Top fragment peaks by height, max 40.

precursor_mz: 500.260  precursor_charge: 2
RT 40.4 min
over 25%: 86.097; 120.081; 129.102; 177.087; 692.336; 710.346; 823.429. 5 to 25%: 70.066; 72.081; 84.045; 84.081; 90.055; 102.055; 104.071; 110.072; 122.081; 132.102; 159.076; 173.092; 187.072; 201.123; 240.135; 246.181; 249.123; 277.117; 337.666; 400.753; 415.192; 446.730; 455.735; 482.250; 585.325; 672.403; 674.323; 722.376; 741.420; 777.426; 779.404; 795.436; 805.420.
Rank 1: EERPPTLSA
Match confidence: firm
Monoisotopic mass: 998.5033 Da; Explained intensity: 64%; Taxon: Homo sapiens; Observed mass: 998.505 Da; Order taken from the database: P4-T6
Peak assignments: 70.066: Imm-P; 84.045: Imm-E-H2O; 86.097: Imm-L/I; 90.055: y1; 102.055: a1; 159.076: y2-H2O; 177.087: y2; 201.123: LS internal; 415.192: b3; 446.730: b8-H2O++; 455.735: b8++; 585.325: y6; 692.336: b6-H2O; 710.346: b6; 741.420: y7; 795.436: a7; 805.420: b7-H2O; 823.429: b7

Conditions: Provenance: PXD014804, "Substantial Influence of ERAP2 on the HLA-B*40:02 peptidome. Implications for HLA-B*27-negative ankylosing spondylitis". The specimen is from Homo sapiens. Sample conditions: strain: HMy2.C1R transfected with HLA-B*40:02; material: B lymphoblastoid cells; extract: HLA class I-bound peptides (W6/32 immunoaffinity, acid elution). Measurement was carried out with no protease digestion. Fragmentation by HCD; spectra measured on Q Exactive.